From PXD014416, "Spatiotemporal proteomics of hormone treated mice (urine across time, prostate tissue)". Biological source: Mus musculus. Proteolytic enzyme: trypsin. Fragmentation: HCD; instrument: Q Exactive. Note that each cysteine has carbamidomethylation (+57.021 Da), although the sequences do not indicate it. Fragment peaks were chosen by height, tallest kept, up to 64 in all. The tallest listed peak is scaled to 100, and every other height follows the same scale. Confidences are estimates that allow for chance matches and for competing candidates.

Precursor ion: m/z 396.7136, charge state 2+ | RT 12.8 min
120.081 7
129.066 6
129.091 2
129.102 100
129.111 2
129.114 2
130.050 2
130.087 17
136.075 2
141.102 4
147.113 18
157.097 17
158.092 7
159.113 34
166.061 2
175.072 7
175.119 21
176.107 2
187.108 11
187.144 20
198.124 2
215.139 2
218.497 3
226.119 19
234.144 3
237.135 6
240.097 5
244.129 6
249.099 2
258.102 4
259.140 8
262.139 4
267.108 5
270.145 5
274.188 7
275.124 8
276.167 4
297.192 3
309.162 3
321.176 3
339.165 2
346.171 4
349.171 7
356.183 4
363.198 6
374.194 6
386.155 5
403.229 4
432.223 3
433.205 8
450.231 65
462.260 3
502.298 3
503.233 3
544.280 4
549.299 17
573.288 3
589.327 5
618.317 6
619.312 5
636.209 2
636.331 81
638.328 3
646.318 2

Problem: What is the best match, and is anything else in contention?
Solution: GVSVSSTR - very strong

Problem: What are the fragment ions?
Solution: 129.102 a2 | 129.114 immonium R | 157.097 b2 | 158.092 y1-NH3 | 159.113 internal VS-CO | 175.072 internal SS | 175.119 y1 | 187.108 internal VS | 226.119 b3-H2O | 244.129 b3 | 259.140 y2-NH3 | 276.167 y2 | 346.171 y3-NH3 | 363.198 y3 | 432.223 y4-H2O | 433.205 y4-NH3 | 450.231 y4 | 549.299 y5 | 636.331 y6

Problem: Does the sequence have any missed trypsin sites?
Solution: None were missed.

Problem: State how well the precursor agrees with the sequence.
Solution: The expected m/z is 396.7141, making the error -1.4 ppm.